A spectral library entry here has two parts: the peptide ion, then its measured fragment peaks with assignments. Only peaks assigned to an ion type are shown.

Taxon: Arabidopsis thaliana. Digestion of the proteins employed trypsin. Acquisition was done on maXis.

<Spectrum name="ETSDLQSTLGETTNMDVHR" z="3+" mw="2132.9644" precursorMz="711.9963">
<mz>231.100 300.117 304.117 312.178 317.144 357.177 411.245 415.146 433.155 436.706 487.229 526.277 528.230 546.235 580.261 627.794 636.803 637.305 657.314 674.302 678.322 687.325 721.833 722.336 730.844 771.356 785.868 786.362 794.873 842.415 851.419 872.404 908.931 943.932 952.445 973.451 1014.476 1102.502 1159.515 1460.680</mz>
<intensity>88 66 71 92 67 65 93 1000 87 80 78 166 264 65 339 79 160 200 147 61 67 334 62 116 895 191 91 475 523 68 170 280 80 49 314 374 63 71 477 57</intensity>
<assignment>"b2" "b3-H2O" "TSD internal" "y2" "QST internal" "DLQ internal" "y3" "b4-H2O" "b4" "y7^2" "y8^2" "y4" "b5-H2O" "b5" "y10^2" "y11-H2O^2" "y11^2" "y11^2 iso1" "y5" "b6" "y12-H2O^2" "y12^2" "y13-H2O^2" "y13-NH3^2" "y13^2" "y6" "y14-H2O^2" "y14-NH3^2" "y14^2" "y15-H2O^2" "y15^2" "y7" "y16^2" "y17-NH3^2" "y17^2" "y8" "b10-H2O" "y9" "y10" "y13"</assignment>
</Spectrum>
Conf.: firm, 99%